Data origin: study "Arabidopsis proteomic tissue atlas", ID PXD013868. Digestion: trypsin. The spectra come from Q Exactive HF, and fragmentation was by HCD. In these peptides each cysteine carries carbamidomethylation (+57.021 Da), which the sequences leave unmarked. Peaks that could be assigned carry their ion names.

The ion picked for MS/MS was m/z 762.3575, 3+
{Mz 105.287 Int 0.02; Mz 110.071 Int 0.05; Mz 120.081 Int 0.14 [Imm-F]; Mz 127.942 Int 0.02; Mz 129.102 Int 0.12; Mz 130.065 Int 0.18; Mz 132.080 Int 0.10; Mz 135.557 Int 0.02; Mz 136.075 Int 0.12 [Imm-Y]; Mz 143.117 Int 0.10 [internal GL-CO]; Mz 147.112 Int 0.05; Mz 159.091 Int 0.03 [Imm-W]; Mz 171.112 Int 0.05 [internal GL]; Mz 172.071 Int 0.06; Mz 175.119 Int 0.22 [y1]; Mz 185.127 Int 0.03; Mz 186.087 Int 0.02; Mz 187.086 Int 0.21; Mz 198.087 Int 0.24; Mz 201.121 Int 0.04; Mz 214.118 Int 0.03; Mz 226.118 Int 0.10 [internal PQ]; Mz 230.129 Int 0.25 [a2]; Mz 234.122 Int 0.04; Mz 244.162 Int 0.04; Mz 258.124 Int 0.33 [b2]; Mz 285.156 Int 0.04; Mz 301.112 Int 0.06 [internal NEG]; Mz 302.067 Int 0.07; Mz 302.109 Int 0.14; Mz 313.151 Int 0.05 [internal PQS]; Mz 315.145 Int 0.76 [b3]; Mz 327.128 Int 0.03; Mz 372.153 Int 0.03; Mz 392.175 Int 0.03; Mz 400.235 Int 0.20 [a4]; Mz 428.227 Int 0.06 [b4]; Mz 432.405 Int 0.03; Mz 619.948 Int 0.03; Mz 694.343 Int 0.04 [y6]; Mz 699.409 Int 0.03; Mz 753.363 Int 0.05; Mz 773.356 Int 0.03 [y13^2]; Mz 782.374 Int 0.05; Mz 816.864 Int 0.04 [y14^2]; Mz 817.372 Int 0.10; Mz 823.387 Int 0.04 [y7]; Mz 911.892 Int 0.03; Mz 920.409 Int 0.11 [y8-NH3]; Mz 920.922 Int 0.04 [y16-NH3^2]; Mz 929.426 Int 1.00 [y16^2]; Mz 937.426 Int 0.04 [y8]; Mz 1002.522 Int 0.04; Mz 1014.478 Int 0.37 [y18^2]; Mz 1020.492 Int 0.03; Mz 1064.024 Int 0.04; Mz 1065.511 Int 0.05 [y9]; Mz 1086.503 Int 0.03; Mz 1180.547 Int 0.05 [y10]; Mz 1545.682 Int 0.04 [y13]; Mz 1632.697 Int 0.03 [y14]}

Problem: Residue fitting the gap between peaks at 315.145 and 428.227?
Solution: Spacing 113.082 -> leucine or isoleucine (L/I), residue mass 113.084.

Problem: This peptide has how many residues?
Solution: Residues: 20.

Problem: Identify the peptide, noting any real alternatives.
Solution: AWGLPQSMSFDKNEGAYLDR [firm]

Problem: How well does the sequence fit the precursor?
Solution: We calculate m/z 762.3600, so the error is -3.3 ppm.

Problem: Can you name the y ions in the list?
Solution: y1, y6, y7, y8, y9, y10, y13, y14, y16 and y18.

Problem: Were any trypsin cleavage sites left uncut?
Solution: n = 1; after K12.